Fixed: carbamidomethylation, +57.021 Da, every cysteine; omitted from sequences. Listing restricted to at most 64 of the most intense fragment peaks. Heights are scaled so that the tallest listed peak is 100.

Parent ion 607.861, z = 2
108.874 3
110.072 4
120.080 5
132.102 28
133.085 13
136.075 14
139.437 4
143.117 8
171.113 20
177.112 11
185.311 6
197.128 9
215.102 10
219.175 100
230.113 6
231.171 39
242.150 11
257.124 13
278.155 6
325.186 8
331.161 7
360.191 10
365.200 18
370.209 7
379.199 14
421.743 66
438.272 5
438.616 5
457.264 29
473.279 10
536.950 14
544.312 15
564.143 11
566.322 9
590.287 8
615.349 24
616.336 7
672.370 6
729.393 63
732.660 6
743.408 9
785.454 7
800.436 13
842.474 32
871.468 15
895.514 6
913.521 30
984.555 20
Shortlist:
- IGAGAPVYLAAVL 99%
Modifications: none
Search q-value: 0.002
Taxon: Homo sapiens
Termini: one end was not made by the enzyme
Peak labels: 132.10 is y1, 136.08 is imm Y, 143.12 is a2, 171.11 is b2, 231.17 is y2, 242.15 is b3, 257.12 is int. GAGA, 325.19 is int. GAPV, 360.19 is int. PVY, 370.21 is b5, 473.28 is int. PVYL, 544.31 is int. PVYLA, 566.32 is b7, 615.35 is int. PVYLAA, 729.39 is b8, 842.47 is b9, 895.51 is b10-H2O, 913.52 is b10, 984.56 is b11

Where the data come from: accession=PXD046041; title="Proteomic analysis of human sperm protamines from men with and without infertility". Sample: Homo sapiens. Recorded for this sample: material: sperm; extract: acid-extracted protamines, gel bands of protamine 1 and 2. Protein digestion was performed with trypsin. Instrument of acquisition: Orbitrap Fusion Lumos.